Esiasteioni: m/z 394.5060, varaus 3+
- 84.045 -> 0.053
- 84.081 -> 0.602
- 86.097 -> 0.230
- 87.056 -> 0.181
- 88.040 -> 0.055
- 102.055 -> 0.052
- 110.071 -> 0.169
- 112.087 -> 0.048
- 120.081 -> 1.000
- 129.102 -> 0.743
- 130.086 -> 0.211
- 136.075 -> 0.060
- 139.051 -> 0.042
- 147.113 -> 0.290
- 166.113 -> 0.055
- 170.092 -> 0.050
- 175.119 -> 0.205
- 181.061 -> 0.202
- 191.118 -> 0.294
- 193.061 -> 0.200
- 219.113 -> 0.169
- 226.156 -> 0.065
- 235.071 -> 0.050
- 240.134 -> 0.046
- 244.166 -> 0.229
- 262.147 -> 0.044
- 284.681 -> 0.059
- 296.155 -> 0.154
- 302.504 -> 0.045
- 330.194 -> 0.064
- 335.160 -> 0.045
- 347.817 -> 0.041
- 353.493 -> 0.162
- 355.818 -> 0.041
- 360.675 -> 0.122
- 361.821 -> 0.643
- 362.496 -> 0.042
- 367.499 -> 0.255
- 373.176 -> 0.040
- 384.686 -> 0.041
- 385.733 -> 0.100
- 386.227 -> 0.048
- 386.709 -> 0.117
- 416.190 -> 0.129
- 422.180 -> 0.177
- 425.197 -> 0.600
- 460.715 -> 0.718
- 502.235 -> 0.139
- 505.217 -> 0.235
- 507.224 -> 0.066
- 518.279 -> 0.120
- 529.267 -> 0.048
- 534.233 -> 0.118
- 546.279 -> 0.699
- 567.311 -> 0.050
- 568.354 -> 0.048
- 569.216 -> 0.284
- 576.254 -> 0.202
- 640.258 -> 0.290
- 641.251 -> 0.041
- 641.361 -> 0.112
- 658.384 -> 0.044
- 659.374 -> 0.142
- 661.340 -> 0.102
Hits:
1) NM[Oxidation]AEEMERR (very high)
Mods: oxidation on M2
Formula: C44H76N16O18S2
Theoretical neutral mass: 1180.4965 Da
Precursor mass error: -0.3 ppm
Share of listed intensity explained: 22%
Cleavages seen: 7 of 8
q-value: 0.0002
Identified fragments: y1 +R at 175.119 | y2 2+ +R at 166.113 | y4 2+ +ME at 296.155 | y5 2+ +E at 360.675 | y6 2+ +E at 425.197 | y7 2+ +A at 460.715 | y8 2+ +M[Oxidation] at 534.233 | y6-H2O 2+ at 416.190 | y8-CH4SO 2+ at 502.235 | a1 at 87.056 | imm E-H2O at 84.045 | imm E at 102.055 | imm R-NH3 at 112.087

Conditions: Species of origin: Nasonia vitripennis. Enzyme: trypsin. Acquisition was done on Q Exactive HF.